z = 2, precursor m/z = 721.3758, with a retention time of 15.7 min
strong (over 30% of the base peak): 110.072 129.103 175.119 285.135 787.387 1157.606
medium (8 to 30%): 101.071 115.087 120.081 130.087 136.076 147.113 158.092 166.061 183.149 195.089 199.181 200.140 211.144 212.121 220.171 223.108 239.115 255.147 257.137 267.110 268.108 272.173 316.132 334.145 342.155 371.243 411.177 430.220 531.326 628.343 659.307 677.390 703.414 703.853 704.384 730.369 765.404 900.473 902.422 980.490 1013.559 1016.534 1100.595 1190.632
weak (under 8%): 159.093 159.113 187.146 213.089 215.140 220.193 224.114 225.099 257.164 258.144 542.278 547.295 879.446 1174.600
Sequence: FHGSLIGPHGTYR [99%]
PTMs: none
Precursor mass error: +7.5 ppm
Backbone bonds with an ion: 7 of 12
Protein: Protein SCP160 (SCP160, P06105)
Organism: Saccharomyces cerevisiae
Neutral mass: 1440.737 Da
Order not fixed by the main ion series: F1-H2, P8-Y12
Peak annotations:
* 110.07 = H immonium
* 120.08 = F immonium
* 136.08 = Y immonium
* 158.09 = y(1)-17
* 175.12 = y(1)
* 195.09 = internal-HG
* 257.14 = a(2)
* 258.14 = internal-GSL
* 285.14 = b(2)
* 342.16 = b(3)
* 411.18 = b(4)-18
* 542.28 = b(5)
* 730.37 = y(6)
* 787.39 = y(7)
* 900.47 = y(8)
* 1013.56 = y(9)
* 1100.60 = y(10)
* 1157.61 = y(11)

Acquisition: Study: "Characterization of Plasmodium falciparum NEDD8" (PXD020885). Sampled organism(s): Saccharomyces cerevisiae. Sample conditions: strain: BY4741; material: anti-HA immunoprecipitate of cell lysate; genotype: rub1 deletion expressing HA-tagged P. falciparum NEDD8; treatment: anti-HA immunoprecipitation; medium: YPD; extract: in-gel tryptic digest. Digestion protease: trypsin. Acquisition details: instrument Q Exactive HF, fragmentation HCD.